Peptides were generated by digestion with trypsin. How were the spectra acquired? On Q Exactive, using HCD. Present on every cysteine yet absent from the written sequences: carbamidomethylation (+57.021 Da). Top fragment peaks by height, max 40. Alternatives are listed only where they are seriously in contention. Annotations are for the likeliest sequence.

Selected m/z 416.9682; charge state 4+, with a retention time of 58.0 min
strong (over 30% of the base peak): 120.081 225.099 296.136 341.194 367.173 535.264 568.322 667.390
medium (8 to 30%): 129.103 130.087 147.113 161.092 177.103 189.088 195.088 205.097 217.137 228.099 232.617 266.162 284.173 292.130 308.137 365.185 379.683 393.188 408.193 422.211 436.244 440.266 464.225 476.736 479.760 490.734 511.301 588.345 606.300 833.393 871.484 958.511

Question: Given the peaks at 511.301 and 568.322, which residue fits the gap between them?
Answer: Difference 57.021, in line with glycine (G) (residue mass 57.021).

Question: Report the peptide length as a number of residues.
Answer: It contains 18 residues.

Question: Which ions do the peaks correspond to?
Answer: 120.081 (imm(F)), 129.103 (y1-H2O), 130.087 (y1-NH3), 147.113 (y1), 161.092 (int TS-CO), 177.103 (int GF-CO), 189.088 (int TS), 195.088 (int GH), 205.097 (int GF), 225.099 (b2), 232.617 (b5(2+)), 266.162 (y2-H2O), 284.173 (y2), 292.130 (int SGF), 296.136 (b3), 341.194 (y3), 367.173 (b4), 436.244 (y9(2+)), 440.266 (y4), 464.225 (b5), 479.760 (y10(2+)), 490.734 (b11-H2O(2+)), 511.301 (y5), 535.264 (b6), 568.322 (y6), 606.300 (b7), 667.390 (y7), 833.393 (b10-H2O), 871.484 (y9), 958.511 (y10)

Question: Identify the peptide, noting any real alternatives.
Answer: SHAAPAATSGFVGAVGHK
How sure: 0.99

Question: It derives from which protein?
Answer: Peroxisomal multifunctional enzyme type 2 (Hsd17b4, P51660), residues 313 to 330.

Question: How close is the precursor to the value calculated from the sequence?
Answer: Against the calculated m/z of 416.9680, the error is +0.4 ppm.

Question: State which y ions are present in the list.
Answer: y1, y2, y3, y4, y5, y6, y7, y9 and y10.